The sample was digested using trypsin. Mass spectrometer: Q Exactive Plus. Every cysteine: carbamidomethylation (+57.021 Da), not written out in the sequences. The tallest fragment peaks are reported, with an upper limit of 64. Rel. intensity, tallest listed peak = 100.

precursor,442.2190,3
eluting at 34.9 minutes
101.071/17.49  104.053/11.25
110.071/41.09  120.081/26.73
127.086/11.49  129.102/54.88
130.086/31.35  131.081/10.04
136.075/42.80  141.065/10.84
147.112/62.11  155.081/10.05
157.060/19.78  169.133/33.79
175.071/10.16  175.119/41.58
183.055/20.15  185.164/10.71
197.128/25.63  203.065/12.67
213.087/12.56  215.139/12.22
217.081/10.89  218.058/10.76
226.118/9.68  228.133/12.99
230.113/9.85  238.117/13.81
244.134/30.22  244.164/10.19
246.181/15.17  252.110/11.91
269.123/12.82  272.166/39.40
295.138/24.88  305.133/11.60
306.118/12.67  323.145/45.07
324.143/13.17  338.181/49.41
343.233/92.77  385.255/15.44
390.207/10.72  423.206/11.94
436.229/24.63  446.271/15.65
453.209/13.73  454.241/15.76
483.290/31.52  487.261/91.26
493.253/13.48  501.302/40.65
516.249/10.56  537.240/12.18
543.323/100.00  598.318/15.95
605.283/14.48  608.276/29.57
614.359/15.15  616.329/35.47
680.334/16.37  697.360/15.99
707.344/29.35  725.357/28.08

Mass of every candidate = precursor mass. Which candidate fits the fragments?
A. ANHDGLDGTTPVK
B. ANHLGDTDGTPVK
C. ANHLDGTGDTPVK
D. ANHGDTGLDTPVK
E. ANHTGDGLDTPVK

The answer is ANHLGDTDGTPVK, option B. The b and y ions that match come to 5 for A, 9 for B, 7 for C, 4 for D and 4 for E.

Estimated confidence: probable, 90%
Assigned peaks: 147.112: y1, 246.181: y2, 343.233: y3, 501.302: y5, 616.329: y6, 323.145: b3, 436.229: b4, 493.253: b5, 608.276: b6, 129.102: y1-H2O, 130.086: y1-NH3, 483.290: y5-H2O, 598.318: y6-H2O, 305.133: b3-H2O, 306.118: b3-NH3, 110.071: Imm-H